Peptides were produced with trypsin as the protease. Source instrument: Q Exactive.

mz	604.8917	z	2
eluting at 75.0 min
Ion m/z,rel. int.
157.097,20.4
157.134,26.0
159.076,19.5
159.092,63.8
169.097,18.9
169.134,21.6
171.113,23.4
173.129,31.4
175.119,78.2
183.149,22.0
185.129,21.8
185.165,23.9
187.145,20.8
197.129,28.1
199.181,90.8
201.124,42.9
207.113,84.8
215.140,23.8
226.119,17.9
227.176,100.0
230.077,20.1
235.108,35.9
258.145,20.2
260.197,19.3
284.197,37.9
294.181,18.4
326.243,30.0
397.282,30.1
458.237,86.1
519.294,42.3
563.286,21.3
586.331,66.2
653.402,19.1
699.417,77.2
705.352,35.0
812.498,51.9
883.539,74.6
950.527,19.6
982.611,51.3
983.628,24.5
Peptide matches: {"LLGLISPVAGLR": "85%"}
PTMs: none; Elemental formula: C56H101N15O14; Intensity explained: 33%; Bond coverage: 5 of 11; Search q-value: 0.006; Neutral mass: 1207.769 Da
Labelled peaks: y1+ = 175.119 | y7+ = 699.417 | y8+ = 812.498 | y10+ = 982.611 | b2+ = 227.176 | b3+ = 284.197 | b4+ = 397.282 | a2+ = 199.181